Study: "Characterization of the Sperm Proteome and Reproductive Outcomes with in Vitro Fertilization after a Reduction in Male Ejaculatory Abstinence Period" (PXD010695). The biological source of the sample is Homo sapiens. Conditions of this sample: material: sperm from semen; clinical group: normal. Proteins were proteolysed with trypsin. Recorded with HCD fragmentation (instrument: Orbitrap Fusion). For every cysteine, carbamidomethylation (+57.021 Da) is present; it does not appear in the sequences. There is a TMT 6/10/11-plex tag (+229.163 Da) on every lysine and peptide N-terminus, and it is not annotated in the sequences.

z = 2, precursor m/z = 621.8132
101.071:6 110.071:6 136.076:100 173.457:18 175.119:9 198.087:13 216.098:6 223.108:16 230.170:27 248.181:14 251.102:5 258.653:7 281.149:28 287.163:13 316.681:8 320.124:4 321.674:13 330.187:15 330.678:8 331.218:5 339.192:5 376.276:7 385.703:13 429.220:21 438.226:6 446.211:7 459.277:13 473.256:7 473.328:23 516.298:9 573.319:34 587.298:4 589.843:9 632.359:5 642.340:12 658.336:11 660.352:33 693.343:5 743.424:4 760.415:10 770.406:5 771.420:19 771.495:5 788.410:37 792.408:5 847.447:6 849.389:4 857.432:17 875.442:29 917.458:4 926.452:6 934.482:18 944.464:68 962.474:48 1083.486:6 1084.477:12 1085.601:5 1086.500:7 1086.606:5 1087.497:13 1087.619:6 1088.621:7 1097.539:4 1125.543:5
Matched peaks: 281.149 [y2] | 331.218 [b1] | 459.277 [b2] | 516.298 [b3] | 573.319 [b4] | 660.352 [b5] | 788.410 [b6] | 875.442 [b7] | 962.474 [b8] | 1125.543 [b9] | 642.340 [b5-H2O] | 770.406 [b6-H2O] | 857.432 [b7-H2O] | 944.464 [b8-H2O] | 632.359 [a5] | 760.415 [a6] | 847.447 [a7] | 934.482 [a8] | 1097.539 [a9] | 198.087 [int(SQ-H2O)] | 216.098 [int(SQ)] | 223.108 [int(SY-CO)] | 251.102 [int(SY)] | 101.071 [imm(Q)] | 136.076 [imm(Y)] | 230.170 [tag ion]
Best candidate: TQGGSQSSYV 0.99
PTMs: only the fixed ones; Chemical formula: C49[13C]4H84N13[15N]O20; Monoisotopic mass: 1241.6091 Da; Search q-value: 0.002; Source protein: Semenogelin-2 (SEMG2, Q02383); Position in protein: 186-195; Taxon: Homo sapiens; Precursor neutral mass: 1241.612 Da; Peptide ends: one end was not made by the enzyme; Order not shown by the fragments: none